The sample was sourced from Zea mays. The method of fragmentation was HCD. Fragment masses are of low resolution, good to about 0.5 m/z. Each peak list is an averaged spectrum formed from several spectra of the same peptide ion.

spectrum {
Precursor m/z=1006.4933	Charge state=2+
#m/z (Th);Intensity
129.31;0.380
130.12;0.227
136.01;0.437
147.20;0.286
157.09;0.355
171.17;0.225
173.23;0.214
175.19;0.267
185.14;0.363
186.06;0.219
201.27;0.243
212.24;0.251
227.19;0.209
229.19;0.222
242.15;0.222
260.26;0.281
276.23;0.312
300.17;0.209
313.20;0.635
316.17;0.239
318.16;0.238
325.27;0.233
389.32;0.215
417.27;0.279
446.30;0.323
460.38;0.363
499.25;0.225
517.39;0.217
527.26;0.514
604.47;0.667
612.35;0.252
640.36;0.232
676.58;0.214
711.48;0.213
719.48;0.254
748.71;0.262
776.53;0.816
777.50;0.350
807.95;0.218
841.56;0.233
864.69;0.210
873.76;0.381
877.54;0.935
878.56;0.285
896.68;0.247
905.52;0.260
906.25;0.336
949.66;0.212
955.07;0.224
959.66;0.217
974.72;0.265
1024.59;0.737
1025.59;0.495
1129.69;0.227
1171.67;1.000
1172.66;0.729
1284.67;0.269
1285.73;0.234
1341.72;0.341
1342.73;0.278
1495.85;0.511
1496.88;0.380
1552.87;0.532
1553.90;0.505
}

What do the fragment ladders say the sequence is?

The precursor ion (m/z 1006.4933, charge 2+) has a neutral mass of 2010.972 Da.

y-ion series, C-terminus onward, starting at 19.018 (water plus a proton):
y1 147.20: +128.18 = K/Q
y2 260.26: +113.06 = L/I
y3 389.32: +129.06 = E
y4 446.30: +56.98 = G
y6 604.47: +158.17 = a gap, perhaps A + S, or G + T
y7 719.48: +115.01 = D
y8 776.53: +57.05 = G
y9 877.54: +101.01 = T
y10 1024.59: +147.05 = F
y11 1171.67: +147.08 = F
y12 1284.67: +113.00 = L/I
y13 1341.72: +57.05 = G
y15 1495.85: +154.13 = a gap, perhaps G + P
y16 1552.87: +57.02 = G
From the last y ion up to MH+: 459.11 = a gap (residues unknown)

Stepping through the b ions from the N-terminus, beginning from a proton (1.007):
b2 185.14: +184.13 = a gap, perhaps A + L/I, or P + S
b3 313.20: +128.06 = K/Q
b4 460.38: +147.18 = maybe F, or M(+15.99)
b5 517.39: +57.01 = G
b 841.56: +324.17 = a gap (residues unknown)

Putting the steps together: [184.13](K/Q)[147.18]G[154.13]GLFFTGD[158.17]GEL(K/Q). This is not a full sequence. Leu and Ile weigh the same, so both are written L.

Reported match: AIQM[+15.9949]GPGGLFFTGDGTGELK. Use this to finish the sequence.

AI accounts for the 184.13 gap (calc. 184.121).
M[+15.9949] accounts for the 147.18 gap (calc. 147.035).
PG accounts for the 154.13 gap (calc. 154.074).
GT accounts for the 158.17 gap (calc. 158.069).
The peptide's calculated mass is 2010.972 Da.

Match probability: 0.99
What each peak is:
m/z 147.20: y1
m/z 157.09: a2
m/z 185.14: b2
m/z 260.26: y2
m/z 313.20: b3
m/z 389.32: y3
m/z 446.30: y4
m/z 460.38: b4
m/z 499.25: b5-H2O
m/z 517.39: b5
m/z 604.47: y6
m/z 711.48: b8-NH3
m/z 719.48: y7
m/z 748.71: y15 2+
m/z 776.53: y8
m/z 777.50: y8 isotope
m/z 841.56: b9
m/z 877.54: y9
m/z 878.56: y9 isotope
m/z 905.52: y18-H2O 2+
m/z 1024.59: y10
m/z 1025.59: y10 isotope
m/z 1171.67: y11
m/z 1172.66: y11 isotope
m/z 1284.67: y12
m/z 1285.73: y12 isotope
m/z 1341.72: y13
m/z 1342.73: y13 isotope
m/z 1495.85: y15
m/z 1496.88: y15 isotope
m/z 1552.87: y16
m/z 1553.90: y16 isotope